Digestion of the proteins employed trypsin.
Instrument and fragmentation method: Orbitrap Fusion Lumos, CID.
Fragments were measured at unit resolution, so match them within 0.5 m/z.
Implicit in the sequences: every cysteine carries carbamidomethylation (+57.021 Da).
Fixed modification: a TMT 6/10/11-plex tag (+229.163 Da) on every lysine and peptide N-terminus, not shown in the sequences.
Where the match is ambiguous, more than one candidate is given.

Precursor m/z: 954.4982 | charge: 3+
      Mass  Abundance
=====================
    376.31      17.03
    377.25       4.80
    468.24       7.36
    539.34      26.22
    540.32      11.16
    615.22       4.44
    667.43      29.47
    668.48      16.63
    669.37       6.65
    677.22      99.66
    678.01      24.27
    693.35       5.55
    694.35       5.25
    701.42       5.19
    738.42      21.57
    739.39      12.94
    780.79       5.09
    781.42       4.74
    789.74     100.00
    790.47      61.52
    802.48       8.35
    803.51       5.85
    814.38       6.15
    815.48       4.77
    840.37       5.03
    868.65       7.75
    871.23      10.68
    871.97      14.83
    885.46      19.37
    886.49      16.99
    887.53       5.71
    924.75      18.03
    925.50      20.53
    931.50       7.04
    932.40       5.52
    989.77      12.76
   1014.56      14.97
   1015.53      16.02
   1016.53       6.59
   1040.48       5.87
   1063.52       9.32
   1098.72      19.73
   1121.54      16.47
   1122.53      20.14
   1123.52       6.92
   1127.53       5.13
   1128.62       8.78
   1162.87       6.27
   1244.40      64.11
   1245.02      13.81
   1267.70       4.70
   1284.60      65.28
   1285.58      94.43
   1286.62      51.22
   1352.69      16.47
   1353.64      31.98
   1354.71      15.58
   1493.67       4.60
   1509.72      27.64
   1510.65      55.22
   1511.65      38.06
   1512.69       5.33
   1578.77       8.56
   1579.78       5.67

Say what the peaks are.
376.31: y1 +K
539.34: y2 +Y
667.43: y3 +Q
738.42: y4 +A
885.46: y5 +F
1014.56: y6 +E
1127.53: y7 +L
1352.69: y9 +PQ
677.22: y9^2
789.74: y11^2 +PQ
871.23: y12^2 +Y
701.42: b4
802.48: b5 +T
1121.54: b8 +FGD
1284.60: b9 +Y
1509.72: b11 +PQ
924.75: b14^2 +PQL
931.50: b6-18
377.25: y1 isotope
540.32: y2 isotope
668.48: y3 isotope
739.39: y4 isotope

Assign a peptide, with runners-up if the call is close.
ITQETFGDYPQPQLEFAQYK
Confidence: confident, 99%

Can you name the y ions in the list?
y1, y2, y3, y4, y5, y6, y7, y9, y11 and y12.